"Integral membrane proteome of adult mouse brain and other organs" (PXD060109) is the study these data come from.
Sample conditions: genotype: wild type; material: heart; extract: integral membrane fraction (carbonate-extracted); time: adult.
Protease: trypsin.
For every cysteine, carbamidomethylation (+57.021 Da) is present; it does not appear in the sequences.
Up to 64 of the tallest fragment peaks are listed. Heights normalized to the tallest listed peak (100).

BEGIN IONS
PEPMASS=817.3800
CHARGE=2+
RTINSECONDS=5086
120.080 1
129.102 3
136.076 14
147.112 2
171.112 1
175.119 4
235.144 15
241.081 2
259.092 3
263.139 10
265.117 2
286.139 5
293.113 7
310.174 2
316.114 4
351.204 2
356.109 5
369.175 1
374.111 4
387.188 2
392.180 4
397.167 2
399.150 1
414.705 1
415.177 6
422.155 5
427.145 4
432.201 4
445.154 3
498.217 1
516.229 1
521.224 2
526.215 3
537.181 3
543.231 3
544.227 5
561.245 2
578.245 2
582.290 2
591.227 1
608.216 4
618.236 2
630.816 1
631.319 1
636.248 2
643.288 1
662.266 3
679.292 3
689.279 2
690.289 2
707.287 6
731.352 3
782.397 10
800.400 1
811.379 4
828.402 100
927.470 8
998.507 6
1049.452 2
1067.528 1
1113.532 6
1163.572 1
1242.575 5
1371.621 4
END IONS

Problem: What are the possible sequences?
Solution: {"VYEEDAVPGLT(fo)PCR": 0.90}

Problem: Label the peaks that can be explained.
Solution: imm Y at 136.076, AV internal at 171.112, y1 at 175.119, a2 at 235.144, EE-H2O internal at 241.081, EE internal at 259.092, b2 at 263.139, YE-CO internal at 265.117, DAV internal at 286.139, YE internal at 293.113, EDA internal at 316.114, b3 at 392.180, y7++ at 414.705, y3-NH3 at 415.177, YEE internal at 422.155, y3 at 432.201, EEDA internal at 445.154, b4 at 521.224, YEED internal at 537.181, y4-H2O at 543.231, y4 at 561.245, b5-H2O at 618.236, b5 at 636.248, a6 at 679.292, b6-H2O at 689.279, b6 at 707.287, y6 at 731.352, y7-NH3 at 811.379, y7 at 828.402, y8 at 927.470, y9 at 998.507, y10 at 1113.532, y11 at 1242.575, y12 at 1371.621

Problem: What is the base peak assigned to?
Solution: m/z 828.402 is identified as y7, representing the last 7 residues (PGLTPCR), charge 1+.